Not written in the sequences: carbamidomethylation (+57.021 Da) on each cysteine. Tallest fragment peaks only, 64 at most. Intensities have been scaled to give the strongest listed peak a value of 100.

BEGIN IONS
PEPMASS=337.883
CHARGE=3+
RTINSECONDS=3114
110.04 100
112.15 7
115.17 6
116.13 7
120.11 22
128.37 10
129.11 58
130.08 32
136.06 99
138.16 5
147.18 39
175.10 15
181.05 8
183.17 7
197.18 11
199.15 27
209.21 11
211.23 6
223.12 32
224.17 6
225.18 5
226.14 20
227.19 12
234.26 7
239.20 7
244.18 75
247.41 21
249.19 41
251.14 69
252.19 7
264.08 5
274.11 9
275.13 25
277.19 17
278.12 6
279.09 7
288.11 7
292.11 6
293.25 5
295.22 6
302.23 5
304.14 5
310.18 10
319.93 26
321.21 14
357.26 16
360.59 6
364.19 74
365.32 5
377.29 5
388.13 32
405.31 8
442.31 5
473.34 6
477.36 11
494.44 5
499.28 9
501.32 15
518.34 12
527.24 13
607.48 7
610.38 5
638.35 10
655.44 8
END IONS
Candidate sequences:
* KYLLHIPK | confident
Calculated monoisotopic mass: 1010.6277 Da | Explained intensity: 42% | Cleavages seen: 7 of 7 | Species: Salmonella phage
Fragment ions: [(147.18, "y1"), (244.18, "y2"), (357.26, "y3"), (494.44, "y4"), (607.48, "y5"), (442.31, "y7²⁺"), (292.11, "b2"), (405.31, "b3"), (518.34, "b4"), (655.44, "b5"), (129.11, "y1-H2O"), (226.14, "y2-H2O"), (274.11, "b2-H2O"), (275.13, "b2-NH3"), (377.29, "a3"), (110.04, "imm H"), (136.06, "imm Y")]

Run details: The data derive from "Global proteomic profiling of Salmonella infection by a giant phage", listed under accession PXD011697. Source organism: Salmonella phage SPN3US. Recorded for this sample: material: cells; medium: M9CA medium with glucose. Cleaved with trypsin. MS used: Orbitrap Fusion Lumos. Fragment m/z values are accurate only to about 0.5.